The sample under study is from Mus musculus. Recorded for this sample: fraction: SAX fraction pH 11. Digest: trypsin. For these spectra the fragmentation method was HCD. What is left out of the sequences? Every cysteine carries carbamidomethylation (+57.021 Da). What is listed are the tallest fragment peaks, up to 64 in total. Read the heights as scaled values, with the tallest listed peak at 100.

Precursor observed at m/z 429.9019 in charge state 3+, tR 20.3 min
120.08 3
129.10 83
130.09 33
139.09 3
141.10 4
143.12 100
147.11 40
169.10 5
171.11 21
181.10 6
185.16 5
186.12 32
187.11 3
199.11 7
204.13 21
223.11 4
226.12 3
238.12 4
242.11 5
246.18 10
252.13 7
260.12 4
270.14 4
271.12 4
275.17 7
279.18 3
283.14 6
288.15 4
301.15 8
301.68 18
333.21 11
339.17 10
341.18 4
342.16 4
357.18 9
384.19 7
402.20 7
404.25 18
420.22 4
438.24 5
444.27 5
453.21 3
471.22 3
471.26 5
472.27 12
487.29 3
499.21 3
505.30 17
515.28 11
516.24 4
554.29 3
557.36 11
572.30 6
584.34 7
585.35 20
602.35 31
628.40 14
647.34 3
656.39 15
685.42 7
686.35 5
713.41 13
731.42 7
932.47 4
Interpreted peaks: y1-H2O+ = 129.10 | y1-NH3+ = 130.09 | a2+ = 143.12 | y1+ = 147.11 | internal SV-H2O = 169.10 | b2+ = 171.11 | internal PT-H2O = 181.10 | internal GK = 186.12 | internal SV = 187.11 | internal PT = 199.11 | internal TAS-H2O = 242.11 | y2+ = 246.18 | internal PTA-H2O = 252.13 | internal TAS = 260.12 | internal PTA = 270.14 | internal GKD = 301.15 | y6++ = 301.68 | y3+ = 333.21 | internal PTAS = 357.18 | internal NPTA = 384.19 | internal GKDT = 402.20 | y4+ = 404.25 | b5+ = 471.26 | y5-H2O+ = 487.29 | y5+ = 505.30 | b6-H2O+ = 554.29 | b6+ = 572.30 | y6-H2O+ = 584.34 | y6+ = 602.35 | b7+ = 686.35 | y9+ = 932.47
Best match: GLGKDTNPTASVK
Posterior probability: 0.99
Alternatives: none in contention
Elemental formula: C54H94N16O20
Calculated mass: 1286.6830 Da
Protein match: Hexokinase HKDC1 (Hkdc1, Q91W97)
Residues: 50-62
Taxon: Mus musculus